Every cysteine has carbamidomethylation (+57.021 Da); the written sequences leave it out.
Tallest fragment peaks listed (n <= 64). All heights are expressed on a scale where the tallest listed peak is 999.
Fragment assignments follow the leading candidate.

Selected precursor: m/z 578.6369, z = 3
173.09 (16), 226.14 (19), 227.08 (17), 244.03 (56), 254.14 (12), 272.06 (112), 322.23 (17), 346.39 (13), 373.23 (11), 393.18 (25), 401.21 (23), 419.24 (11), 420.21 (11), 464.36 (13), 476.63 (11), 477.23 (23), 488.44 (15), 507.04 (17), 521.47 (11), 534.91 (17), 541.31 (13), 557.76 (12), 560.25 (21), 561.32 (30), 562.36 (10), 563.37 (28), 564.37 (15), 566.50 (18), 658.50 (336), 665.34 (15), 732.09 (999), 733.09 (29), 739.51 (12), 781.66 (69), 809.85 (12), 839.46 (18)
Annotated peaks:
563.37 y4
477.23 y7²⁺ +LFE
658.50 y10²⁺ +YAE
732.09 y11²⁺ +F
781.66 y12²⁺ +V
272.06 b3 +DGV
401.21 b4-H2O
244.03 a3
Proposed peptide: DGVFYAELFEFLKR
How sure: 99%
Could also be: none found
PTMs: none
Elemental formula: C84H120N18O22
Error: +3.7 ppm
Share of listed intensity explained: 79%
Bond coverage: 5 of 13
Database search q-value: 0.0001
Stretches of unproven order: D1-G2, Y5-E7, L8-E10, F11-R14

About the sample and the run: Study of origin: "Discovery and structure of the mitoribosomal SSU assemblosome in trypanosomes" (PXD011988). Sample organism: Trypanosoma brucei brucei TREU927. The sample: strain: TREU927; material: affinity-purified mitoribosomal small subunit assembly intermediate. Peptides were produced with trypsin as the protease. Spectra were acquired on LTQ Orbitrap Elite. Fragments were measured at unit resolution, so match them within 0.5 m/z.